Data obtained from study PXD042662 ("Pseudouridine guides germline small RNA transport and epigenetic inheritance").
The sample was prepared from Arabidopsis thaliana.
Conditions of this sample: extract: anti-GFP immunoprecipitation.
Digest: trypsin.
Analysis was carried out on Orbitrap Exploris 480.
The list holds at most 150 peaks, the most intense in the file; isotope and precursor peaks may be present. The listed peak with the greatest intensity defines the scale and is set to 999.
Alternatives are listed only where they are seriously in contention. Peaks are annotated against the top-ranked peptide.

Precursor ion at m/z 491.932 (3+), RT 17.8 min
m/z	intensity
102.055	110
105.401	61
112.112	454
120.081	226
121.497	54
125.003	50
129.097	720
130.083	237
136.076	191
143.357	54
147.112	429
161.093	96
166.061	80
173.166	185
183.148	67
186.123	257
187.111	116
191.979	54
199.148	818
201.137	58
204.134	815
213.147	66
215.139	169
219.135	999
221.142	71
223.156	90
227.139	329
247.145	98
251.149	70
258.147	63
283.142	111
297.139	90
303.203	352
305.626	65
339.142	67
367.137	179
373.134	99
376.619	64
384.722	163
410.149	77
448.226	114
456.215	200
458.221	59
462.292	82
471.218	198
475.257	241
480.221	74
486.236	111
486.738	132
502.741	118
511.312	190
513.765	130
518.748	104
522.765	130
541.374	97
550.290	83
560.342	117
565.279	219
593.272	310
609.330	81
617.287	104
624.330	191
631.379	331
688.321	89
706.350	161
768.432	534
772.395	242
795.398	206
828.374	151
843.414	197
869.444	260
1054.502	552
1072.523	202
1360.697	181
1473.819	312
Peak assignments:
y1 147.112
y2 204.134
y3 303.203
y6 560.342
y7 631.379
y8 768.432
y8^2+ 384.722
y13^2+ 624.330
b2 227.139
b5 456.215
b6 593.272
b6^2+ 297.139
b7 706.350
b8 843.414
b10^2+ 486.236
b11 1072.523
y2-18 186.123
y2-17 187.111
b11-18 1054.502
a1 112.112
a2 199.148
HI-28 internal 223.156
HI internal 251.149
GTV internal 258.147
GGDH internal 367.137
b10^2+ isotope 486.738
Likeliest peptide: [Delta:H(2)C(2)]-LSGGDHIHAGTVVGK
Match confidence: 0.90
Alternative assignments: n/a
PTMs: an acetaldehyde adduct on the N-terminus
Theoretical neutral mass: 1472.7736 Da
Bonds covered: 11 of 14
Source protein: Ribulose bisphosphate carboxylase large chain (rbcL, O03042)
Organism: Arabidopsis thaliana
Measured neutral mass: 1472.774 Da